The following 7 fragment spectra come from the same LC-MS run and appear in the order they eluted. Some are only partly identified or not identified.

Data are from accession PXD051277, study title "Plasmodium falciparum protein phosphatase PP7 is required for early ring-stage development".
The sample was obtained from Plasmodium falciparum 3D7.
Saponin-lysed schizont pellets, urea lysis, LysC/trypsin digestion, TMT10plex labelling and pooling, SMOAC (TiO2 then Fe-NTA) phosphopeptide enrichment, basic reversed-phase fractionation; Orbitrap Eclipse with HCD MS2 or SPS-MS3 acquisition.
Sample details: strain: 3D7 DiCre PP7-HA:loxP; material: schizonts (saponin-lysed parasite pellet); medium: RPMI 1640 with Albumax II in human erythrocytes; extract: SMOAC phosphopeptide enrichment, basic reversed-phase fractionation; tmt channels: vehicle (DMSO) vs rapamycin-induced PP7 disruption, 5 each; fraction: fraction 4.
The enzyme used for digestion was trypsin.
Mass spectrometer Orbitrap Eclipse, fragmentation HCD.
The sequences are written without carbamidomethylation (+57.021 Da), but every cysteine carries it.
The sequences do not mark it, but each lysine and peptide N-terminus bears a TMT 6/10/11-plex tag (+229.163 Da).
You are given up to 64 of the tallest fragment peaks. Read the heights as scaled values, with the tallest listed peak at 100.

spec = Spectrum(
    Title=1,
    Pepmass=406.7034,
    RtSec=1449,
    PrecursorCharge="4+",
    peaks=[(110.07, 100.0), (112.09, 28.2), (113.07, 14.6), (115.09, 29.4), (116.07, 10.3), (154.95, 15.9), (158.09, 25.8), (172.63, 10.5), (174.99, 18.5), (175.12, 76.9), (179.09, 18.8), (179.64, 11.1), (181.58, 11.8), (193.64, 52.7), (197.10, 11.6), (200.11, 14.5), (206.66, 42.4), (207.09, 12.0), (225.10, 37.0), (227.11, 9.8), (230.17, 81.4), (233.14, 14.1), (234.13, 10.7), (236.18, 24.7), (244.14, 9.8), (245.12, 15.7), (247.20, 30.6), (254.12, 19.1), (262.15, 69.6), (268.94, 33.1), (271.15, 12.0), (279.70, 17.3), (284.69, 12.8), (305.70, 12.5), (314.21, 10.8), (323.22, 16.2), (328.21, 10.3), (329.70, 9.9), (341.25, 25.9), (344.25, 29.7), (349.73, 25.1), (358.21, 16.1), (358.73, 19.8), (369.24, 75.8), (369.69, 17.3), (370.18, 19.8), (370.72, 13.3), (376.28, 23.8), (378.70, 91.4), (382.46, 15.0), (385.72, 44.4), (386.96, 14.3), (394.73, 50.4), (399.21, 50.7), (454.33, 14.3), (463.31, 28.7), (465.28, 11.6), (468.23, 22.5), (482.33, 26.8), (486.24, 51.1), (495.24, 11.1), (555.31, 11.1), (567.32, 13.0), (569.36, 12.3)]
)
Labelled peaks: 175.12 [y1]; 262.15 [y2]; 399.21 [y3]; 200.11 [y3²⁺]; 486.24 [y4]; 378.70 [y6²⁺]; 193.64 [b1²⁺]; 158.09 [y1-NH3]; 244.14 [y2-H2O]; 245.12 [y2-NH3]; 468.23 [y4-H2O]; 369.69 [y6-H2O²⁺]; 370.18 [y6-NH3²⁺]; 482.33 [b2-NH3]; 284.69 [b3-H3PO4²⁺]; 328.21 [b4-H3PO4²⁺]; 385.72 [b5-H3PO4²⁺]; 197.10 [int. SH-CO]; 207.09 [int. SH-H2O]; 225.10 [int. SH]; 271.15 [int. NR]; 495.24 [int. NRSH]; 110.07 [H immonium]; 112.09 [R-NH3 immonium]; 230.17 [intact tag]
Match: RLS(ph)SDNRSHSR
Confidence: likely
Also possible: RLSS(ph)DNRSHSR (long shot)
Protein: Serine/arginine-rich splicing factor 4 (PF3D7_1022400, Q8IJI0) | Location: 330-340

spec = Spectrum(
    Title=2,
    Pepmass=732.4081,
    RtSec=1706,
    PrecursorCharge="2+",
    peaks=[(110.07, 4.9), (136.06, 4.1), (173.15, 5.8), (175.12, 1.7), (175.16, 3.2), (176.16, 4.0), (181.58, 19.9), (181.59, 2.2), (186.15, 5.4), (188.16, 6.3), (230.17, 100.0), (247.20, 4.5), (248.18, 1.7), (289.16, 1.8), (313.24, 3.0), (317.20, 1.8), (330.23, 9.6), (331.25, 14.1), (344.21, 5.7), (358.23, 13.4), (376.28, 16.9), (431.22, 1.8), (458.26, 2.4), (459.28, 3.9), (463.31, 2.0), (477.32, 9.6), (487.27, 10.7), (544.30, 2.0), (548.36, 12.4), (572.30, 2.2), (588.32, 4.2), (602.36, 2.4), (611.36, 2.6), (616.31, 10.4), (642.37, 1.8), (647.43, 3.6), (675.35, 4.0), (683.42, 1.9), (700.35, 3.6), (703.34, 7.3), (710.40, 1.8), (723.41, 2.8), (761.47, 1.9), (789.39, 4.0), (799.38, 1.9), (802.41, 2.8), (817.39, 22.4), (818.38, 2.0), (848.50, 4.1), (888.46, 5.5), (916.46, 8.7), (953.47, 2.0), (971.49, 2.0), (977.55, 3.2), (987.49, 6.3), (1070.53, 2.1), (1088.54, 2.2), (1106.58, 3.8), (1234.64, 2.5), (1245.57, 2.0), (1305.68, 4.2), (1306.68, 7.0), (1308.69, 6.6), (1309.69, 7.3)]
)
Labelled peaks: 376.28 [y1]; 477.32 [y2]; 548.36 [y3]; 647.43 [y4]; 761.47 [y5]; 848.50 [y6]; 977.55 [y7]; 1106.58 [y8]; 358.23 [b1]; 487.27 [b2]; 616.31 [b3]; 703.34 [b4]; 817.39 [b5]; 916.46 [b6]; 987.49 [b7]; 1088.54 [b8]; 799.38 [b5-H2O]; 1070.53 [b8-H2O]; 330.23 [a1]; 459.28 [a2]; 588.32 [a3]; 675.35 [a4]; 789.39 [a5]; 888.46 [a6]; 723.41 [p-H2O²⁺]; 230.17 [intact tag]
Match: QEESNVATK
Confidence: near certain
Chemical formula: C56[13C]8H108N14[15N]2O22 | Protein: EMP1-trafficking protein (PF3D7_1002100, Q8IK15) | Location: 518-526

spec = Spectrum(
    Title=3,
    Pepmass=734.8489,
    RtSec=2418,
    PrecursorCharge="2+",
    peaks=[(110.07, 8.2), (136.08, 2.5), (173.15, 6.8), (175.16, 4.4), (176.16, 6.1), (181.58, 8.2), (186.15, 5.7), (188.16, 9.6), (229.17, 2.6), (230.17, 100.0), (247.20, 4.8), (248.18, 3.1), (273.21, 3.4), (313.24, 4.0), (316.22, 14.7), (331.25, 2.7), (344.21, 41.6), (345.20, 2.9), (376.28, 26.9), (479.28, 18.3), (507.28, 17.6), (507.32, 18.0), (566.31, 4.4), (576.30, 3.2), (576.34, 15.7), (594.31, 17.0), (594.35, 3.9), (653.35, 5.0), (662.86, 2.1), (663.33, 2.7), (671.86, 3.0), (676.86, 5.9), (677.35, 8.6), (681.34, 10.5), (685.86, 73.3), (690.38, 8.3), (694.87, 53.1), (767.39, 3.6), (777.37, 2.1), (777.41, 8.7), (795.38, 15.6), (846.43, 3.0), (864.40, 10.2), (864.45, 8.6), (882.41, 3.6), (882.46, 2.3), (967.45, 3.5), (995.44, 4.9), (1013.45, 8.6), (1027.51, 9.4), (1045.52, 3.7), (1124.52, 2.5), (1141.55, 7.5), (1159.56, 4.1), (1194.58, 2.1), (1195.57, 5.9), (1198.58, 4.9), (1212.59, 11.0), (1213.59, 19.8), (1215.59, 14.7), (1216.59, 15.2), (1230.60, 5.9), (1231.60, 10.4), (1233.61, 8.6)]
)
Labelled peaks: 376.28 [y1]; 507.32 [y2]; 344.21 [b1]; 507.28 [b2]; 594.31 [b3]; 681.34 [b4]; 795.38 [b5]; 576.34 [y3-H3PO4]; 690.38 [y4-H3PO4]; 777.41 [y5-H3PO4]; 864.45 [y6-H3PO4]; 1027.51 [y7-H3PO4]; 576.30 [b3-H2O]; 663.33 [b4-H2O]; 777.37 [b5-H2O]; 864.40 [b6-H3PO4]; 995.44 [b7-H3PO4]; 316.22 [a1]; 479.28 [a2]; 566.31 [a3]; 653.35 [a4]; 767.39 [a5]; 685.86 [p-H3PO4²⁺]; 136.08 [Y immonium]; 230.17 [intact tag]
Match: NYSSNS(ph)MK
Confidence: near certain
Chemical formula: C53[13C]8H100N13[15N]2O22PS | Protein: Uncharacterized protein (PF3D7_1243400, Q8I4Z6) | Location: 138-145

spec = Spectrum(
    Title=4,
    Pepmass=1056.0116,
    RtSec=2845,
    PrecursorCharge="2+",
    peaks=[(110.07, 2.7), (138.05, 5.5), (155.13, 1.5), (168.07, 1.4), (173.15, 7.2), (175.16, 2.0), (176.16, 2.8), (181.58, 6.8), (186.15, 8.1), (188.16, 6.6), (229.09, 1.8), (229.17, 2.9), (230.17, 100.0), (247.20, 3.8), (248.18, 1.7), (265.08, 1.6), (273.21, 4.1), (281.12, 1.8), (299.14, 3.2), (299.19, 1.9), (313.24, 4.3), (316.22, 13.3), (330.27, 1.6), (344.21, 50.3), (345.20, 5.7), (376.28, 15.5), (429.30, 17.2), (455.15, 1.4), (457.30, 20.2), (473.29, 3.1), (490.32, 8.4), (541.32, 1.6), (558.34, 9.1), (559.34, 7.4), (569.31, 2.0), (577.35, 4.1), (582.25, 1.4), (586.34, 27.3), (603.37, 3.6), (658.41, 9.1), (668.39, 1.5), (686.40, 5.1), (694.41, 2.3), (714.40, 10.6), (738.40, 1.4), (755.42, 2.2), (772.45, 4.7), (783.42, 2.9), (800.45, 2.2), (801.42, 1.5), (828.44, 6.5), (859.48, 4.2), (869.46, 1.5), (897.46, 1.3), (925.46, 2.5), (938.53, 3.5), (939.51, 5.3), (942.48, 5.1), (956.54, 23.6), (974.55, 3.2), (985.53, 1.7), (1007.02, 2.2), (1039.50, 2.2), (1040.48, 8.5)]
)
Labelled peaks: 376.28 [y1]; 490.32 [y2]; 344.21 [b1]; 457.30 [b2]; 586.34 [b3]; 714.40 [b4]; 828.44 [b5]; 942.48 [b6]; 473.29 [y2-NH3]; 559.34 [y3-H3PO4]; 658.41 [y4-H3PO4]; 772.45 [y5-H3PO4]; 859.48 [y6-H3PO4]; 956.54 [y7-H3PO4]; 569.31 [b3-NH3]; 925.46 [b6-NH3]; 1039.50 [b7-H2O]; 1040.48 [b7-NH3]; 316.22 [a1]; 429.30 [a2]; 558.34 [a3]; 686.40 [a4]; 800.45 [a5]; 1007.02 [p-H3PO4²⁺]; 229.09 [int. NN]; 281.12 [int. PSN-H2O]; 299.14 [int. PSN]; 230.17 [intact tag]
Match: NLEQNNDPSNVS(ph)NK
Confidence: likely
Also possible: NLEQNNDPS(ph)NVSNK (long shot)
Protein: Kelch domain-containing protein, putative (PF3D7_1205400, Q8I5Z1) | Location: 690-703

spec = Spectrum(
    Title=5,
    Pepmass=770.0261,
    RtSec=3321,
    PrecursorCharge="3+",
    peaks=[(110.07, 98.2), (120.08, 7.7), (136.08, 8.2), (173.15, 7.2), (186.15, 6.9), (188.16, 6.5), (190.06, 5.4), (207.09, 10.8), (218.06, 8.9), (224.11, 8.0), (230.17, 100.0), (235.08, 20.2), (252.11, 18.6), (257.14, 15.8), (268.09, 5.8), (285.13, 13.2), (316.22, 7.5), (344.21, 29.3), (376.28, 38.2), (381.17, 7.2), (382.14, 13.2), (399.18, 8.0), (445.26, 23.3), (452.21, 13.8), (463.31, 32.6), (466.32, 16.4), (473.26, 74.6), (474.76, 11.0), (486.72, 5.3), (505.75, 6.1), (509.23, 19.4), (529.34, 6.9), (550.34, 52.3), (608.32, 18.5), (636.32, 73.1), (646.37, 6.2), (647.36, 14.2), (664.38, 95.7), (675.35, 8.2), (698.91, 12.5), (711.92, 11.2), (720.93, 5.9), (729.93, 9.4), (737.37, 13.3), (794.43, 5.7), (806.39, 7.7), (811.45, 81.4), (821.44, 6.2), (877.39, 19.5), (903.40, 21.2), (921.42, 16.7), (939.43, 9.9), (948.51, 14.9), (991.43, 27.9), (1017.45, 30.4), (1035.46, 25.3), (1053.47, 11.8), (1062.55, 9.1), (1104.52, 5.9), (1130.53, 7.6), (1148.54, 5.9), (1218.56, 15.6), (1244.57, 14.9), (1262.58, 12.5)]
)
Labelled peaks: 376.28 [y1]; 463.31 [y2]; 550.34 [y3]; 664.38 [y4]; 811.45 [y5]; 948.51 [y6]; 474.76 [y6²⁺]; 1062.55 [y7]; 344.21 [b1]; 473.26 [b2]; 636.32 [b3]; 737.37 [b4]; 646.37 [y4-H2O]; 647.36 [y4-NH3]; 794.43 [y5-NH3]; 806.39 [b5-H3PO4]; 921.42 [b6-H3PO4]; 1035.46 [b7-H3PO4]; 1148.54 [b8-H3PO4]; 1262.58 [b9-H3PO4]; 316.22 [a1]; 445.26 [a2]; 608.32 [a3]; 224.11 [int. NH-CO]; 252.11 [int. NH]; 257.14 [int. HF-CO]; 285.13 [int. HF]; 399.18 [int. NHF]; 110.07 [H immonium]; 120.08 [F immonium]; 136.08 [Y immonium]; 230.17 [intact tag]
Match: NEYTS(ph)DNINHFNSSK
Confidence: near certain
Chemical formula: C90[13C]8H149N24[15N]2O36P | Protein: Uncharacterized protein (PF3D7_1003000, Q8IK06) | Location: 468-482

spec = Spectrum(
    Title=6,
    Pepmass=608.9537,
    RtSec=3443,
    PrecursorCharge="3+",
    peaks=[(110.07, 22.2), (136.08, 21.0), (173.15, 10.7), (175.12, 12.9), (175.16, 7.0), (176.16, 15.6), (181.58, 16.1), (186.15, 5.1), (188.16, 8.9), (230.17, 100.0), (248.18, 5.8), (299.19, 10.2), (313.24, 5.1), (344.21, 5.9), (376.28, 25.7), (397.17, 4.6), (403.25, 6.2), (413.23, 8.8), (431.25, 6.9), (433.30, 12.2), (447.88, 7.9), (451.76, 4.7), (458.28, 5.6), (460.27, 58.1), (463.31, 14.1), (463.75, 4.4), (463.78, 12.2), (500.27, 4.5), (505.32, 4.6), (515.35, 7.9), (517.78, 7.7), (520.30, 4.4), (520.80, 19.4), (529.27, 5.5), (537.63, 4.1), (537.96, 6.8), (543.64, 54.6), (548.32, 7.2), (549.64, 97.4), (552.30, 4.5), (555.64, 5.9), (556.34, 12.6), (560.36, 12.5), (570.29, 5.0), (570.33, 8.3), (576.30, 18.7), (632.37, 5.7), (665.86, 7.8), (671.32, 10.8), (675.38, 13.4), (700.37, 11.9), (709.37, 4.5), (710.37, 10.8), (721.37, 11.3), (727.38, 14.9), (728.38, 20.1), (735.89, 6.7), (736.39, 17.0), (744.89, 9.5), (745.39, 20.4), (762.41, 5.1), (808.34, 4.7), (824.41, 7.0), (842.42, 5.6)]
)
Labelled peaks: 175.12 [y1]; 403.25 [y4²⁺]; 460.27 [y5²⁺]; 517.78 [y6²⁺]; 397.17 [b1]; 515.35 [y2-NH3]; 675.38 [y3-NH3]; 451.76 [y5-NH3²⁺]; 552.30 [y7-H3PO4²⁺]; 665.86 [y9-H3PO4²⁺]; 413.23 [b2-H3PO4]; 808.34 [b5-H3PO4]; 576.30 [p-H3PO4³⁺]; 230.17 [intact tag]
Match: S(ph)NIS(ph)DNLCKR
Confidence: near certain
Chemical formula: C63[13C]8H125N19[15N]2O28P2S | Protein: Protein transport protein SEC7, putative (PF3D7_1442900, Q8IL42) | Location: 183-192

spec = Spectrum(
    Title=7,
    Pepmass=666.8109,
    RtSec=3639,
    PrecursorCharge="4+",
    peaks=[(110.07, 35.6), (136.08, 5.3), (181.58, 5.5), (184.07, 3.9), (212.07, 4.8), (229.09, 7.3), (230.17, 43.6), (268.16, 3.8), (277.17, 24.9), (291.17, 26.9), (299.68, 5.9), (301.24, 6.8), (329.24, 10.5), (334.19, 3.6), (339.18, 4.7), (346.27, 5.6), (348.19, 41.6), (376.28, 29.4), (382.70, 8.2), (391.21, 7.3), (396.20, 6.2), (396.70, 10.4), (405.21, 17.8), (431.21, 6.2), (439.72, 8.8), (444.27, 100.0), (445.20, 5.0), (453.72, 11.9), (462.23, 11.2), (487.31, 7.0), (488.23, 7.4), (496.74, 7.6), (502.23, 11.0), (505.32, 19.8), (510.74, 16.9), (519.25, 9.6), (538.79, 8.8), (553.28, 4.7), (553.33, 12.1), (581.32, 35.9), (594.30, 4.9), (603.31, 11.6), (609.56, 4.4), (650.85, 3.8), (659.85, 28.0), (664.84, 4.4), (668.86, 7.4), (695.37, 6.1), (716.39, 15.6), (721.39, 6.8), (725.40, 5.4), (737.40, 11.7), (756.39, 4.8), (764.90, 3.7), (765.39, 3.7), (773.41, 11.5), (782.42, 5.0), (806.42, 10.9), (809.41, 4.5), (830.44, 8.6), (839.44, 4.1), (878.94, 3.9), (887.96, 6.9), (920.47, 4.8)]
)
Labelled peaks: 376.28 [y1]; 505.32 [y2]; 329.24 [b1]; 444.27 [b2]; 581.32 [b3]; 291.17 [b3²⁺]; 695.37 [b4]; 348.19 [b4²⁺]; 809.41 [b5]; 405.21 [b5²⁺]; 462.23 [b6²⁺]; 519.25 [b7²⁺]; 487.31 [y2-H2O]; 737.40 [y4-H3PO4]; 339.18 [b4-H2O²⁺]; 396.20 [b5-H2O²⁺]; 396.70 [b5-NH3²⁺]; 453.72 [b6-NH3²⁺]; 510.74 [b7-NH3²⁺]; 301.24 [a1]; 553.33 [a3]; 229.09 [int. NN]; 110.07 [H immonium]; 136.08 [Y immonium]; 230.17 [intact tag]
Match: VDHNNNNLLERNS(ph)S(ph)YEK
Confidence: very likely
Also possible: VDHNNNNLLERNSS(ph)Y(ph)EK (long shot); VDHNNNNLLERNS(ph)SY(ph)EK (long shot)
Chemical formula: C100[13C]8H174N30[15N]2O42P2 | Protein: Uncharacterized protein (PF3D7_0924500, C0H557) | Location: 604-620